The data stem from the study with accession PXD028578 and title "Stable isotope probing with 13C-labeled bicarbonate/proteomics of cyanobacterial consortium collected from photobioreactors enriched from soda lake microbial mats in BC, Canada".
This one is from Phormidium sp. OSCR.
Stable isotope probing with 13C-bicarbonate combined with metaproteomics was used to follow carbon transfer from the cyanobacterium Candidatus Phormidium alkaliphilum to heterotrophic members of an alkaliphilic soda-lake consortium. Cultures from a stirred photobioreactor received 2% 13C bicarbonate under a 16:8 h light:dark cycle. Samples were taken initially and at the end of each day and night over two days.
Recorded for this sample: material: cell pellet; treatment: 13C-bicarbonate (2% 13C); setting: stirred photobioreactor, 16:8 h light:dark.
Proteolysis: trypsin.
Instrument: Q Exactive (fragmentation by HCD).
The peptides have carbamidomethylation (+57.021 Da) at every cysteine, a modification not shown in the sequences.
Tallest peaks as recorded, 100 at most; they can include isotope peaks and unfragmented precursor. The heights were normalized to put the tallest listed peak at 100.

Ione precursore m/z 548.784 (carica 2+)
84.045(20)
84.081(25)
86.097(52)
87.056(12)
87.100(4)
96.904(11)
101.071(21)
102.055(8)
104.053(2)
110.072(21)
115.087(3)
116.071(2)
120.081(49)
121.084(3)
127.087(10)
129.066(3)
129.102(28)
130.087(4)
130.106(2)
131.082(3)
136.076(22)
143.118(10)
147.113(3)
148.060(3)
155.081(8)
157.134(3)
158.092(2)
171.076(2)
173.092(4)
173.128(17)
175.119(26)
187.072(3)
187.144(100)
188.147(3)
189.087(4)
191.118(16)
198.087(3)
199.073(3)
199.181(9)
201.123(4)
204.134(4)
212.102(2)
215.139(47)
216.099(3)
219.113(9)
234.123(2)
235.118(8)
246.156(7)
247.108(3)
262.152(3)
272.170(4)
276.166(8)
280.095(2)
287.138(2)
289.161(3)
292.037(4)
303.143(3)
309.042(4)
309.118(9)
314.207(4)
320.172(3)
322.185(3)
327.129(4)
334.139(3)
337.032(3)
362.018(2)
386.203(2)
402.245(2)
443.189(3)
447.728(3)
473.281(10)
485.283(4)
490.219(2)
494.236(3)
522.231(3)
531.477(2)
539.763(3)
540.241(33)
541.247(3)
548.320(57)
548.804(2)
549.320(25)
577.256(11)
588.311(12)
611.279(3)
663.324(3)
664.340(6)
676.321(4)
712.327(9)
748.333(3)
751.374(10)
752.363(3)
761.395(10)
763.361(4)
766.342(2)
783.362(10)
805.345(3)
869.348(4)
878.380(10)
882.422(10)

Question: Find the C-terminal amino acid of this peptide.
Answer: The residue is glutamate (E).

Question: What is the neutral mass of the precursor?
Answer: Subtract 1.00728 from the m/z and multiply the result by 2: 1095.553 Da.

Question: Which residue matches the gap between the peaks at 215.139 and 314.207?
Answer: Gap of 99.068 observed, consistent with residue mass 99.068 for valine (V).

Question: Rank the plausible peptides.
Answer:
  TIVATAPHSAE - 0.99

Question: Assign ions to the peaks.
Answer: y1 148.060, y4 443.189, y5 540.241, y6 611.279, y7 712.327, y8 783.362, y9 882.422, b2 215.139, b3 314.207, y5-H2O 522.231, a2 187.144, imm. E-H2O 84.045, imm. L/I 86.097, imm. E 102.055, imm. H 110.072, imm. L/I isotope 87.100, a2 isotope 188.147, y5 isotope 541.247

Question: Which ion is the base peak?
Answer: m/z 187.144: a2, the first 2 residues (TI), charge 1+, minus CO.

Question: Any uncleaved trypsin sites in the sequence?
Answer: The peptide contains none.